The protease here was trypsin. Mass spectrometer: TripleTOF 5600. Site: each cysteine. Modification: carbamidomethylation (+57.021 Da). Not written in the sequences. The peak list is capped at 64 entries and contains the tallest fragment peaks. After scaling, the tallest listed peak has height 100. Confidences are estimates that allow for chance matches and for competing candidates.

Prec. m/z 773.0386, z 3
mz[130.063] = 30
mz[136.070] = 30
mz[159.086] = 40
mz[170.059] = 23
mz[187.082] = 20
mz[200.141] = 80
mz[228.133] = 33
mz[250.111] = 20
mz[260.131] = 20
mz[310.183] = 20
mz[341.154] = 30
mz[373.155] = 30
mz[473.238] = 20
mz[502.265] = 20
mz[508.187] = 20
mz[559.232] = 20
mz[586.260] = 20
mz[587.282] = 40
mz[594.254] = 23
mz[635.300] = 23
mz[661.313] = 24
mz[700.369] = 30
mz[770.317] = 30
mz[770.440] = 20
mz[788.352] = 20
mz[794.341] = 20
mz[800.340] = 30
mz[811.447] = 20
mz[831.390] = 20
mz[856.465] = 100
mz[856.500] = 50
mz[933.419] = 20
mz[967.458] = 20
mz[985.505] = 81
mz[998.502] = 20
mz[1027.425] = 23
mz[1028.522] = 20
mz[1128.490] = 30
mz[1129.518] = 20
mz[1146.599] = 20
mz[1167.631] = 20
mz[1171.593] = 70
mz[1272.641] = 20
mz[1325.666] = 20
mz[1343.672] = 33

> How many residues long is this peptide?
The peptide has 19 residues.

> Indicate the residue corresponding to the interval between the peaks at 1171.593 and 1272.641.
Delta = 101.048; match: threonine (T) (residue mass 101.048).

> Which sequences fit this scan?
{"NIDTDTQWATWEGVLNYYK": "99%"}

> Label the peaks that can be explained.
  200.141 a_2
  228.133 b_2
  310.183 y_2
  373.155 int WEG
  473.238 y_3
  559.232 b_5
  587.282 y_4
  700.369 y_5
  770.317 b_7-H2O
  788.352 b_7
  856.465 y_7
  985.505 y_8
  1128.490 b_10-H2O
  1171.593 y_9
  1272.641 y_10
  1325.666 y_11-H2O
  1343.672 y_11

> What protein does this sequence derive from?
Fructose-bisphosphate aldolase class 2 (fbaA, P0AB72), residues 287 to 305.